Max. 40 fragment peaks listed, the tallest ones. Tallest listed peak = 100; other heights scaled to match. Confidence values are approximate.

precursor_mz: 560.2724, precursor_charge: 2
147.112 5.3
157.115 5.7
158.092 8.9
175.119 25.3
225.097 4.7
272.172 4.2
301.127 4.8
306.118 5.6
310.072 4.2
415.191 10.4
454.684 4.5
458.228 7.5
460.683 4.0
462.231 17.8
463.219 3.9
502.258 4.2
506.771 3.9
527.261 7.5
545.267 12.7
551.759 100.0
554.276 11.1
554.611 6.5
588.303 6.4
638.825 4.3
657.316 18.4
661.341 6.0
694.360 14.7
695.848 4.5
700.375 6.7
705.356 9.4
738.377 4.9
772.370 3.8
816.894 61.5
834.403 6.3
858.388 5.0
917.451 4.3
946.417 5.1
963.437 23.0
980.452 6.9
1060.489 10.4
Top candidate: REELENSSR (0.99)
Mods: none | Elemental formula: C43H74N16O19 | Calculated monoisotopic mass: 1118.5316 Da | Intensity explained: 46% | Bond coverage: 6 of 8 | Observed mass: 1118.530 Da | Order not fixed by the main ion series: L4-E5, N6-S7
Annotated peaks: {"y1-NH3": 158.092, "y1": 175.119, "b3": 415.191, "y4": 463.219, "parent-NH3++": 551.759, "b5": 657.316, "y6": 705.356, "y7": 834.403, "b7": 858.388, "y8-NH3": 946.417, "y8": 963.437}

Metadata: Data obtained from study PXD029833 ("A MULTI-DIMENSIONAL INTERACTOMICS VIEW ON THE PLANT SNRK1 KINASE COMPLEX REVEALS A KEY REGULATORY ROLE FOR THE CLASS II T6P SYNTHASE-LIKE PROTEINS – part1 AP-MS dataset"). Source organism: Arabidopsis thaliana. Peptides were generated by digestion with trypsin.